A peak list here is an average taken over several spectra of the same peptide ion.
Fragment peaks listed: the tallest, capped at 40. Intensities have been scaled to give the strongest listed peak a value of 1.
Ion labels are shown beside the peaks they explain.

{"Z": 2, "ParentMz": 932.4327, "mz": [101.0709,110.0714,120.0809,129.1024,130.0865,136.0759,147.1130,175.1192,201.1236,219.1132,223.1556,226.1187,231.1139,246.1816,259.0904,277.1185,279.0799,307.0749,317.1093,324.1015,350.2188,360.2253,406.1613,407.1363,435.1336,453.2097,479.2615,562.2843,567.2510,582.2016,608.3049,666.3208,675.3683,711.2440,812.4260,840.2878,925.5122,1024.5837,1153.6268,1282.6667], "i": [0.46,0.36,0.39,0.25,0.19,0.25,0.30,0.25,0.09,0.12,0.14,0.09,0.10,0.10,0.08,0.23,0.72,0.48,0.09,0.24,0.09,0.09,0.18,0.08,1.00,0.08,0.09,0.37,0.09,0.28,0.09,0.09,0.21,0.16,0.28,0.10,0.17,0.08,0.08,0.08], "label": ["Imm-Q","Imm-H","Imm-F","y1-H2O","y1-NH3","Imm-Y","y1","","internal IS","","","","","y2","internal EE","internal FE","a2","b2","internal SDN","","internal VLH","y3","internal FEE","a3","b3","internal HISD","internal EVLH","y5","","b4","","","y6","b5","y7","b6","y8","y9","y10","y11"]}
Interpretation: C[Pyro-carbamidomethyl]YQFEEVLHISDNVK
Conf.: very high, 99%
Modified residues: cyclised carbamidomethylation on C1
Matched intensity: 86%
Protein: Thiol:disulfide interchange protein DsbA (dsbA, P0AEG4)
Position in protein: 52-66
Protein's organism: Escherichia coli

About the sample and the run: Origin (species): Escherichia coli. Spectra were acquired by HCD fragmentation.